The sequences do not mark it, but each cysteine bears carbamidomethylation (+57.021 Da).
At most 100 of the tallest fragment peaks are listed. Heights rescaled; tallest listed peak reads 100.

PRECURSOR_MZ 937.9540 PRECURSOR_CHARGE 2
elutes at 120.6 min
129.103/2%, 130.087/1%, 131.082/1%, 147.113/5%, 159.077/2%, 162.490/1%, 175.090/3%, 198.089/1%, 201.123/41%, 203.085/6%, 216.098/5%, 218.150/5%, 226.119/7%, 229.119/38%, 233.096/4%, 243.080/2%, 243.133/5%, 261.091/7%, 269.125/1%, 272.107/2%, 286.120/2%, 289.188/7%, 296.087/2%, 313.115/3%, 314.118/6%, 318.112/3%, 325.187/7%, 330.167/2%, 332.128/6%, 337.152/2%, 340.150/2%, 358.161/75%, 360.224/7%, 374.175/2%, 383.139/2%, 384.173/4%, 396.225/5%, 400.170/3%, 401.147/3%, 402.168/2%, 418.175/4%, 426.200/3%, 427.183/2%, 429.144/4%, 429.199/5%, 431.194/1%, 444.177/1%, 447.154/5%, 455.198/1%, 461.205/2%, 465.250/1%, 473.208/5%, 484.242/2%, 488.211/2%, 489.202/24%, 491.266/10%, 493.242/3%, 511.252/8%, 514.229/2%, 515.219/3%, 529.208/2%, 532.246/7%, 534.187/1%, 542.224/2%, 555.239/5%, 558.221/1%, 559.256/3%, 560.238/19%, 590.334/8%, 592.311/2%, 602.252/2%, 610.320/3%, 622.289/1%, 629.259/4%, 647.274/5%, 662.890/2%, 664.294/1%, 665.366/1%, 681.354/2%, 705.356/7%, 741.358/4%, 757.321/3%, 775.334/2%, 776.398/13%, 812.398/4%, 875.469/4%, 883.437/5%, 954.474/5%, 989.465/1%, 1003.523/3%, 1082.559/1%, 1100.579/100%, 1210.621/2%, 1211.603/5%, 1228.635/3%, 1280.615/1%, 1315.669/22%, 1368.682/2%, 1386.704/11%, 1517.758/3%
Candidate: DIEMASQPQVADVMAAAK (prob. 0.99)
Modified residues: none | Formula: C78H131N21O28S2 | Monoisotopic mass: 1873.8914 Da | Precursor error: +1.1 ppm | Intensity explained: 82% | Species: Leishmania tarentolae | Measured neutral mass: 1873.893 Da | Residues whose order the peaks leave open: D1-I2
Assignments: 129.103 y_1-18 | 130.087 y_1-17 | 131.082 internal AS-28 | 147.113 y_1 | 159.077 internal AS | 175.090 internal MA-28 | 198.089 internal SQ-18 | 201.123 a_2 | 203.085 internal MA | 216.098 internal SQ | 218.150 y_2 | 226.119 internal QP | 229.119 b_2 | 233.096 internal EM-28 | 243.080 internal EM-18 | 243.133 internal IE | 261.091 internal EM | 289.188 y_3 | 314.118 internal EMA-18 | 325.187 internal PQV | 330.167 a_3 | 332.128 internal EMA | 340.150 b_3-18 | 358.161 b_3 | 360.224 y_4 | 374.175 internal IEM | 396.225 internal PQVA | 418.175 internal MASQ | 461.205 a_4 | 489.202 b_4 | 491.266 y_5 | 511.252 internal PQVAD | 532.246 a_5 | 542.224 b_5-18 | 560.238 b_5 | 590.334 y_6 | 610.320 internal PQVADV | 629.259 b_6-18 | 647.274 b_6 | 705.356 y_7 | 757.321 b_7-18 | 775.334 b_7 | 776.398 y_8 | 875.469 y_9 | 1003.523 y_10 | 1082.559 y_11-18 | 1100.579 y_11 | 1210.621 y_12-18 | 1211.603 y_12-17 | 1228.635 y_12 | 1315.669 y_13 | 1386.704 y_14 | 1517.758 y_15

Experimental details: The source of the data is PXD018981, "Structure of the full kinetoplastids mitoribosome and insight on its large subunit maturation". The study's record names Leishmania tarentolae and Trypanosoma cruzi cruzi. The digest was prepared with trypsin. Spectra from Q Exactive.